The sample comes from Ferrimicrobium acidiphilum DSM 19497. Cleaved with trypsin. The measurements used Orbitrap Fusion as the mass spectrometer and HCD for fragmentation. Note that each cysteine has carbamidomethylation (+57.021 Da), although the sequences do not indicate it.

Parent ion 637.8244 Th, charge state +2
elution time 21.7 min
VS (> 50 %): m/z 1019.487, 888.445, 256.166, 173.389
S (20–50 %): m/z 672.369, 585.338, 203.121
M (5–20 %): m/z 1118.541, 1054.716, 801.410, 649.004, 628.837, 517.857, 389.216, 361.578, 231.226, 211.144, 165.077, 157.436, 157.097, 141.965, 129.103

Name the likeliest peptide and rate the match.
1. GVVMSESPVNQK, probability 99%

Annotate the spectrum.
ion	m/z
a2	129.103
b2	157.097
b3	256.166
y3	389.216
y5	585.338
y6	672.369
y7	801.410
y8	888.445
y9	1019.487
y10	1118.541

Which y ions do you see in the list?
y3, y5, y6, y7, y8, y9 and y10.

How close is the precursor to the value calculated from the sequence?
The error is +0.5 ppm relative to the theoretical m/z of 637.8241.